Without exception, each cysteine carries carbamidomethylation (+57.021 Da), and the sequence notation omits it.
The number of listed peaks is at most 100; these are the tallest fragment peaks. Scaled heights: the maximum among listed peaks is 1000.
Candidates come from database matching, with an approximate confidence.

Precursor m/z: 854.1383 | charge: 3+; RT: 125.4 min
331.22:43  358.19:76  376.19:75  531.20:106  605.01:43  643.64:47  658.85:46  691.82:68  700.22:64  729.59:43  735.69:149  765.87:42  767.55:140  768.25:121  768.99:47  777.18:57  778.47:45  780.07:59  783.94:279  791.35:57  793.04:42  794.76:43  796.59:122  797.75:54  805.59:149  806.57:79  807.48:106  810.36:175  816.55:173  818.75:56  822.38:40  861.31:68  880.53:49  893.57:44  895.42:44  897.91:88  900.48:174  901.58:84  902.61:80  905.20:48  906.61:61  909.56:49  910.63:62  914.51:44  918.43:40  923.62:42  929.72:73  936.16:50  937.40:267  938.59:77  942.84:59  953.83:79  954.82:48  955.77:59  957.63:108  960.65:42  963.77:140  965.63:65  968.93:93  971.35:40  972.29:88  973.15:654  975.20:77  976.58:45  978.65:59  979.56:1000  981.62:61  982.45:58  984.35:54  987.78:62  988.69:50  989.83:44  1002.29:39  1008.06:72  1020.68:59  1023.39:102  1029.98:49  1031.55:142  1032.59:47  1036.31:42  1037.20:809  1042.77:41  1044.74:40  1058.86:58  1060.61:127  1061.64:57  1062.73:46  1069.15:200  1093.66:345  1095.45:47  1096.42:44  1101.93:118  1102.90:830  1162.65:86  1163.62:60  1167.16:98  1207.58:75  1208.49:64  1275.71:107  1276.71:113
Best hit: DLFIKAIQRTVLMMGSRIEPIE (0.99)
Modifications: none | Precursor error: +0.5 ppm | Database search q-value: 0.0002 | From protein: Elongation factor 2 (eft201, O14460) | Protein's organism: Schizosaccharomyces pombe | Observed mass: 2559.393 Da
Annotated peaks: 376.19 = b3; 767.55 = b20+++; 807.48 = y14-H2O++; 816.55 = y14++; 880.53 = y15++; 900.48 = y8; 901.58 = y8 13C; 937.40 = y16++; 963.77 = y17-H2O++; 972.29 = b17-H2O++ or y17++; 1031.55 = y9; 1032.59 = y9 13C; 1162.65 = y10; 1163.62 = y10 13C; 1275.71 = y11

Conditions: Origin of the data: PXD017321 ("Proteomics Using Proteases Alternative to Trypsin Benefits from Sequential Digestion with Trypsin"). The sample material stems from Schizosaccharomyces pombe OY26. Recorded for this sample: strain: oy26; material: whole cell lysate; extract: in-gel digest with AspN. Cleavage enzyme: Asp-N. MS/MS on LTQ Orbitrap Elite, fragmentation by CID. Fragment tolerance: 0.5 m/z.